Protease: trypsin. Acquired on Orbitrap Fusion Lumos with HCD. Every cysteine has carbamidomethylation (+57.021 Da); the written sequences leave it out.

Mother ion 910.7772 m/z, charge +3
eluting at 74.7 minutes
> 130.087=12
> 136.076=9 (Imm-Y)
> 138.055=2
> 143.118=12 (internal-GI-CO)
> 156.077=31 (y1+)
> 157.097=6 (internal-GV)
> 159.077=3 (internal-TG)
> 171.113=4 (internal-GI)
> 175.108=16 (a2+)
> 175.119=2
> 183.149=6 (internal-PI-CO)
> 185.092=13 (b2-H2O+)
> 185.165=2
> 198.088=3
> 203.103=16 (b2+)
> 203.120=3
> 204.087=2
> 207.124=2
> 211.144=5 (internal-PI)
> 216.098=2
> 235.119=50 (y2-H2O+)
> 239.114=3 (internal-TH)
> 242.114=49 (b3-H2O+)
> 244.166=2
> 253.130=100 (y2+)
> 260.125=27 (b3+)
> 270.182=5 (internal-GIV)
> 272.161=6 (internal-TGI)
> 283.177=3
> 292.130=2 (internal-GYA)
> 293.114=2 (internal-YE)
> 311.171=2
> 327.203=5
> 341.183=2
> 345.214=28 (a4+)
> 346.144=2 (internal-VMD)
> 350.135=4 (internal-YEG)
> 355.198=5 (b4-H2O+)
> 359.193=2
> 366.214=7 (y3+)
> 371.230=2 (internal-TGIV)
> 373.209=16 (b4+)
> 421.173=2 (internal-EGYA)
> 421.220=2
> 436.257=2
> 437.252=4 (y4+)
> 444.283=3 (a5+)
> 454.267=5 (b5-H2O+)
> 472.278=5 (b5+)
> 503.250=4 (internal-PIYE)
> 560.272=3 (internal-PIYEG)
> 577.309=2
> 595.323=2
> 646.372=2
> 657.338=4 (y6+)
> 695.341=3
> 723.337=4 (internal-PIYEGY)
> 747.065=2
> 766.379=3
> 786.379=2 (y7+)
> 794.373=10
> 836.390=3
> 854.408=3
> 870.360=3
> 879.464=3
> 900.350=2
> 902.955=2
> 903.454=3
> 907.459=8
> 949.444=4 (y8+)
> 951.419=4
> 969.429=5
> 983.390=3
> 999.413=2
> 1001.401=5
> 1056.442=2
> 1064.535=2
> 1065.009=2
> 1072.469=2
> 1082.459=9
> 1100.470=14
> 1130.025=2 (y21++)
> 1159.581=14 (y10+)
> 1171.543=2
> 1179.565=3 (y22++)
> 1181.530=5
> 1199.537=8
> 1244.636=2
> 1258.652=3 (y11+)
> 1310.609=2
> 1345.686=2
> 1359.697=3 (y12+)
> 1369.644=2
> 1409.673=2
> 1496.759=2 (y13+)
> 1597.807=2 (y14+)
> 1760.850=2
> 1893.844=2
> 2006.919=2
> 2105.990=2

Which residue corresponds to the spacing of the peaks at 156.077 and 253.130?
That is a gap of 97.053, so it matches proline (P) (residue mass 97.053).

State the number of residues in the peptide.
26 residues.

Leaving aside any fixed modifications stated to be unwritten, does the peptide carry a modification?
The answer is no.

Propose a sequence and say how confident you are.
TTGIVMDSGDGVTHTVPIYEGYALPH
Match confidence: very strong
Competing matches: n/a

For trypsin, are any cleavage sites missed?
No missed cleavages.

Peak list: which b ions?
b2, b3, b4 and b5.

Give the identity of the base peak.
Peak m/z 253.130 -> y2+: the last 2 residues (PH), charge 1+.